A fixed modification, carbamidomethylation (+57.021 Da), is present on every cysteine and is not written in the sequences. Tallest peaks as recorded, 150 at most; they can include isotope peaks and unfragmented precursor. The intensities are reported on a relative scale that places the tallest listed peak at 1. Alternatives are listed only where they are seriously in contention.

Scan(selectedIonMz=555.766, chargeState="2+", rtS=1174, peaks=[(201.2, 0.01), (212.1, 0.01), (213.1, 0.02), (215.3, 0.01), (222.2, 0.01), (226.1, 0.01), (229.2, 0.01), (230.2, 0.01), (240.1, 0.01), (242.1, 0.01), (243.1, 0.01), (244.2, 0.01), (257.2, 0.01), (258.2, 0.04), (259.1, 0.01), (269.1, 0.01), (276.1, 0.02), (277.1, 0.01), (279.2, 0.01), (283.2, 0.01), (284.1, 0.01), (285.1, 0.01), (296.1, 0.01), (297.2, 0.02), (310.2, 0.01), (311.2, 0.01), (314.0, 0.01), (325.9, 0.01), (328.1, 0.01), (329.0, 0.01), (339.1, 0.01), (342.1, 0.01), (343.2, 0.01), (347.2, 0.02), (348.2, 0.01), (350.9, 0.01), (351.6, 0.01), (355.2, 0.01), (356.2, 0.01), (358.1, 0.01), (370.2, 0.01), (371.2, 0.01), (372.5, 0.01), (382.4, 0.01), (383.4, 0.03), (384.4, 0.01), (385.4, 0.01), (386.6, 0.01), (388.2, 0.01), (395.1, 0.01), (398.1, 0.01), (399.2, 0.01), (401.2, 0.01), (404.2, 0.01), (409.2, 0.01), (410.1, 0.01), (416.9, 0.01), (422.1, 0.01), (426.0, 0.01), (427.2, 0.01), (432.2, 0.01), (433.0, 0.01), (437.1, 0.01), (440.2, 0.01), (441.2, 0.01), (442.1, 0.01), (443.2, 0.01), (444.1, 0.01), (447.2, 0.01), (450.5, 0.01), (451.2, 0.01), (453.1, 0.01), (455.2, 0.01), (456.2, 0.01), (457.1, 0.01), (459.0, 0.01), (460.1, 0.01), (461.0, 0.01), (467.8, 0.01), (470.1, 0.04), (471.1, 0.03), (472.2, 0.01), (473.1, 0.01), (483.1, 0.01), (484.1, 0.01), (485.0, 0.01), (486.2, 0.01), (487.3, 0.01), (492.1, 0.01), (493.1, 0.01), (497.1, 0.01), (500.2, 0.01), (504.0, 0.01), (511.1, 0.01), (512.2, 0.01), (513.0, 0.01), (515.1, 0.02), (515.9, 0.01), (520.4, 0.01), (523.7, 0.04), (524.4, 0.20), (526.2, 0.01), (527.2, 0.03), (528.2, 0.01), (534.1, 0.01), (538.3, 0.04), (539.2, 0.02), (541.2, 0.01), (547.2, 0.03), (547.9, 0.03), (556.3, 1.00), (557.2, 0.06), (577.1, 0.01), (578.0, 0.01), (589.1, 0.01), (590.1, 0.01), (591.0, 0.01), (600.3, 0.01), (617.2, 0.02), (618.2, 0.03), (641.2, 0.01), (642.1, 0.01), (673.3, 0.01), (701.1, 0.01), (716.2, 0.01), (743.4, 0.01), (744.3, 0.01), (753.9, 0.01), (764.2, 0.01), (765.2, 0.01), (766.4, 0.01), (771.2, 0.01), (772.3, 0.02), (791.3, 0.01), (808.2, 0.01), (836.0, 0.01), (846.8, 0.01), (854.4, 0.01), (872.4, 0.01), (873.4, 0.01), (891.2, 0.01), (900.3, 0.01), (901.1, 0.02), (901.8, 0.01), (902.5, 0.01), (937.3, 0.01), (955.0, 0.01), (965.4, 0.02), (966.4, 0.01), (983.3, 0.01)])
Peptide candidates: {"RTPDFM[+15.9949]AEK": "90%"}
Share of listed intensity explained: 5%; Bonds covered: 6 of 8; From protein: Alkaline phosphatase 3 (phoB, P19405); Residues: 348-356; Measured neutral mass: 1109.517 Da; Stretches of unproven order: R1-T2, E8-K9
Ions assigned: 276.1 -> y2 +EK | 347.2 -> y3 +A | 258.2 -> b2 +RT | 355.2 -> b3 +P | 470.1 -> b4 +D | 617.2 -> b5 +F

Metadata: The sample was obtained from Bacillus subtilis subsp. subtilis NCIB 3610 = ATCC 6051 = DSM 10. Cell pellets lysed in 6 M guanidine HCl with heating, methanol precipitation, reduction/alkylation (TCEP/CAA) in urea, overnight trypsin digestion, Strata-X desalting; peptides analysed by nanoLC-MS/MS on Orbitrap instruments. Sample conditions: strain: NCIB 3610; material: pellicle biofilm cells; time: 32 h. Proteins were proteolysed with trypsin. Which fragmentation method? HCD. MS2 resolution: low (0.5 m/z tolerance).